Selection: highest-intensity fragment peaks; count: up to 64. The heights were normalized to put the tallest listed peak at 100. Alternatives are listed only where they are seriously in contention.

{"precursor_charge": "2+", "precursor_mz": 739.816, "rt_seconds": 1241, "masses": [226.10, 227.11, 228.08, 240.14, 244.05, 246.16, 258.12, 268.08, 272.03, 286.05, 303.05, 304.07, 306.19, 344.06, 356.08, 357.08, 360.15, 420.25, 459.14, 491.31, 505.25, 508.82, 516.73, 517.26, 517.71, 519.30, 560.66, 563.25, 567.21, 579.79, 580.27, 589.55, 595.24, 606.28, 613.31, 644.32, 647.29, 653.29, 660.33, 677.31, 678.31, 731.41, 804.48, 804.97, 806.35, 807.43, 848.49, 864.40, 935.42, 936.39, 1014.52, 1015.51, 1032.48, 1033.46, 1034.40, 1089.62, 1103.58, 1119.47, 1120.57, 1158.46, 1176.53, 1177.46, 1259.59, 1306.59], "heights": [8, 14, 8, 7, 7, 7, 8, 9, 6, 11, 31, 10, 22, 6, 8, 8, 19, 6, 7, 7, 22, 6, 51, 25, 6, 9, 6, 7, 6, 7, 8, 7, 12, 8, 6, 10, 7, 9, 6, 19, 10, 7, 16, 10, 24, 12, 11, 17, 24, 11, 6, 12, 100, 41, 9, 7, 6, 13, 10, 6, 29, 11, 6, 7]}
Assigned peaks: [(1032.48, "y8"), (516.73, "y8++"), (1033.46, "y8 M+1"), (303.05, "b2"), (1176.53, "y10"), (806.35, "y6"), (935.42, "y7"), (306.19, "y2"), (360.15, "b3"), (677.31, "y5"), (1119.47, "y9"), (807.43, "y6 M+1"), (1015.51, "y8-NH3"), (936.39, "y7 M+1"), (1177.46, "y10 M+1"), (286.05, "b2-NH3"), (678.31, "y5 M+1"), (1120.57, "y9 M+1"), (563.25, "y4"), (579.79, "y10-H2O++"), (660.33, "y5-NH3"), (1014.52, "y8-H2O"), (1158.46, "y10-H2O")]
Suggested sequence: [Acetyl]-MEGSPEENKEMR (prob. 0.99)
Mods: acetylation on the N-terminus
Formula: C58H95N17O24S2
Monoisotopic mass: 1477.6177 Da
Bonds covered: 8 of 11
From protein: Isoform 2 of Acetyl-CoA carboxylase 1 (ACACA, Q13085-2)
Location: 1-12
Observed mass: 1477.617 Da

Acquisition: organism=Homo sapiens. Streptavidin-agarose affinity purification of biotinylated proteins from one 15 cm dish; on-bead tryptic digestion; LC-MS/MS on LTQ Orbitrap with 45 or 60 min gradients; MaxQuant analysis. Peptides were produced with trypsin as the protease. Instrument and fragmentation method: LTQ Orbitrap, HCD. Fragment tolerance: 0.5 m/z.